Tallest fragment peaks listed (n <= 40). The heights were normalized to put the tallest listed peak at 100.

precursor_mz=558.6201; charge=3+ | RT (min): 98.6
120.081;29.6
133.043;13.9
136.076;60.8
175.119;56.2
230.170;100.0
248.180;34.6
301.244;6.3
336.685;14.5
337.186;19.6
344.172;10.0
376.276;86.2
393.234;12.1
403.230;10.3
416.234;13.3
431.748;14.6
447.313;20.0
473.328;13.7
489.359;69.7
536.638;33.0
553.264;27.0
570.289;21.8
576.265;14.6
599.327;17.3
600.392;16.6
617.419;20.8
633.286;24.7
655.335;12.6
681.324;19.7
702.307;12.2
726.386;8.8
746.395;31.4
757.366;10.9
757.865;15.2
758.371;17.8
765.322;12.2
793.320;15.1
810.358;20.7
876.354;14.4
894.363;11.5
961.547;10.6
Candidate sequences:
1) [TMT6plex]-ADC[Carbamidomethyl]GC[Carbamidomethyl]TYQLK[TMT6plex] - 99%
Modified residues: a TMT 6/10/11-plex tag on the N-terminus, carbamidomethylation on C3, carbamidomethylation on C5 and a TMT 6/10/11-plex tag on K10 | Elemental formula: C65[13C]8H118N16[15N]2O22S2 | Calculated monoisotopic mass: 1672.8319 Da | Error: +3.9 ppm | Backbone bonds with an ion: 8 of 9 | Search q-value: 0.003 | Protein's organism: Homo sapiens | Observed mass: 1672.838 Da | Order not fixed by the main ion series: A1-D2
Annotated peaks: 133.043 C(cam) immonium, 136.076 Y immonium, 230.170 tag ion, 376.276 y1, 416.234 b2, 489.359 y2, 576.265 b3, 600.392 y3-NH3, 617.419 y3, 633.286 b4, 765.322 a5, 793.320 b5, 876.354 b6-H2O, 894.363 b6

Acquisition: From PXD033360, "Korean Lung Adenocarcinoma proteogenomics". Organism: Homo sapiens. The sample: material: lung tissue; clinical group: never-smoker lung adenocarcinoma without EGFR or ALK alteration; extract: tryptic peptides, high-pH reversed-phase fraction, global proteome; fraction: 12. The peptides come from proteins digested with trypsin. Instrument: Q Exactive, HCD.